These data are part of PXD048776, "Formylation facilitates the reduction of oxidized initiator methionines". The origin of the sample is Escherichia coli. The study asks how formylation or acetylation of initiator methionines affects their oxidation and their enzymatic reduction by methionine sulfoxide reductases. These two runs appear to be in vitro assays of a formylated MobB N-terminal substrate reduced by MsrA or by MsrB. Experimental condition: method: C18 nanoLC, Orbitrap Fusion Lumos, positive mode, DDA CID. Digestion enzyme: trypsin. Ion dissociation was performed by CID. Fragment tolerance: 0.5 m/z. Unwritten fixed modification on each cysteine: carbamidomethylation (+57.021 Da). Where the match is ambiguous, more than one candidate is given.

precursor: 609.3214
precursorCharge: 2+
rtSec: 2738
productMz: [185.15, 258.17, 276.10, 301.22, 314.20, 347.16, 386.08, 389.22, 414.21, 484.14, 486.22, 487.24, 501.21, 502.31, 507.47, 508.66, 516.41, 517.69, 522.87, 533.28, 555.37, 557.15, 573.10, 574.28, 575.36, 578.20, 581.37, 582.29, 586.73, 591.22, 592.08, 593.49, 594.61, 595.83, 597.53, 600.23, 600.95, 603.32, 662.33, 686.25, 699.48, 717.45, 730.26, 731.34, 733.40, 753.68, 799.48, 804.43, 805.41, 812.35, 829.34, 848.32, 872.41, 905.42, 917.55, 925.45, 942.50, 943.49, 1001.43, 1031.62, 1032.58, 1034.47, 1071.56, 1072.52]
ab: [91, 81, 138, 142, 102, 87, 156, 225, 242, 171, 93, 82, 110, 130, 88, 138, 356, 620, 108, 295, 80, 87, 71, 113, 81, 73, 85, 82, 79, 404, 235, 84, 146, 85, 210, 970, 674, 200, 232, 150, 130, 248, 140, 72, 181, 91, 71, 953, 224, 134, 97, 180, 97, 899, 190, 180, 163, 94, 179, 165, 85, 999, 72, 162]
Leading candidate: GENLSNTLIEK (confidence 99%)
PTMs: none
Molecular formula: C51H88N14O20
Monoisotopic mass: 1216.6299 Da
Protein: Thiol:disulfide interchange protein DsbG (dsbG, P58320)
Location: 77-87
Species: Escherichia coli
Order not fixed by the main ion series: G1-E2
Annotation: p-H2O^2 600.23, y7 804.43, y9^2 516.41, y6 717.45, b4 414.21, y3 389.22, y7 13C 805.41, y5 603.32, y8 917.55, b9-NH3 925.45, y9 1031.62, b9 942.50, b3 301.22, y2 276.10, b8-NH3 812.35, y4 502.31, b5 501.21, b8 829.34, b9 13C 943.49, y9 13C 1032.58, y2-H2O 258.17, b10 1071.56